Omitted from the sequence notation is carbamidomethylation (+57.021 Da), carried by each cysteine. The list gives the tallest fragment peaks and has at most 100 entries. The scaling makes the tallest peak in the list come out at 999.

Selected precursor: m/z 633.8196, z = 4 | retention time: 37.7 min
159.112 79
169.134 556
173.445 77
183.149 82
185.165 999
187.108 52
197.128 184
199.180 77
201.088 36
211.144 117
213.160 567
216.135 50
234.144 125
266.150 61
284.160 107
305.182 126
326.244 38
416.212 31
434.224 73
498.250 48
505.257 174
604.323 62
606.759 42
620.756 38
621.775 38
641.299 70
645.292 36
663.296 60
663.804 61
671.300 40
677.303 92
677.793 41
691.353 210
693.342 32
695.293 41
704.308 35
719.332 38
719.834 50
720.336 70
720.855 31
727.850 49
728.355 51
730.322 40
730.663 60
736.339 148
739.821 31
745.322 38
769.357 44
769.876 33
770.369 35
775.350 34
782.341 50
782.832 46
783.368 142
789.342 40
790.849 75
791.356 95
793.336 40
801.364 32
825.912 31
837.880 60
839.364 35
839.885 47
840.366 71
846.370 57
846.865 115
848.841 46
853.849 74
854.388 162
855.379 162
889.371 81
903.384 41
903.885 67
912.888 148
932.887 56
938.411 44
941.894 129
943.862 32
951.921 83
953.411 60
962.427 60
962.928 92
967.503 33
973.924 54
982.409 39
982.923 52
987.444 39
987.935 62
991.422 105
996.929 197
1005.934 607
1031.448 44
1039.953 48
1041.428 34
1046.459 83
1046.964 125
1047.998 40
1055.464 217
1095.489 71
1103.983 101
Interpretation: VILPVSVDEYQVGQLYSVAEASK + a calcium ion in place of two protons (+37.947 Da) (site open) (very likely, 90%)
Species: Mus musculus
Matched peaks: 159.11: int(VS-CO); 169.13: int(PV-CO); 183.15: int(LP-CO); 185.17: a2+; 187.11: int(VS); 197.13: int(PV); 211.14: int(LP); 213.16: b2+; 216.14: y2-H2O+; 234.14: y2+; 266.15: int(PVS-H2O); 284.16: int(PVS); 305.18: y3+; 326.24: b3+; 416.21: y4-H2O+; 434.22: y4+; 498.25: int(PVSVD); 505.26: y5+; 604.32: y6+; 691.35: y7+; 846.37: y15-H2O++; 846.87: y15-NH3++; 855.38: y15++; 903.89: y16-H2O++; 912.89: y16++; 953.41: y17-H2O++; 962.43: y17++; 962.93: y17++ iso1; 967.50: y9+; 996.93: y18-H2O++; 1005.93: y18++; 1046.46: y19-H2O++; 1046.96: y19-NH3++; 1055.46: y19++; 1095.49: y20-NH3++; 1103.98: y20++

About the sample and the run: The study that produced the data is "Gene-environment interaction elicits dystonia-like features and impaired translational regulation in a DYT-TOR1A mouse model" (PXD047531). The biological source of the sample is Mus musculus. The study tests whether a peripheral nerve crush injury triggers dystonia-like movement in mice carrying the DYT-TOR1A knock-in mutation, compared with wild-type mice. Cortex, striatum and cerebellum from injured and naive animals were profiled by proteomics as part of a multi-omic analysis. Experimental condition: material: cerebral cortex; treatment: naive (no nerve injury); fraction: 5. For digestion, trypsin was used. The measurements used Orbitrap Fusion as the mass spectrometer and HCD for fragmentation.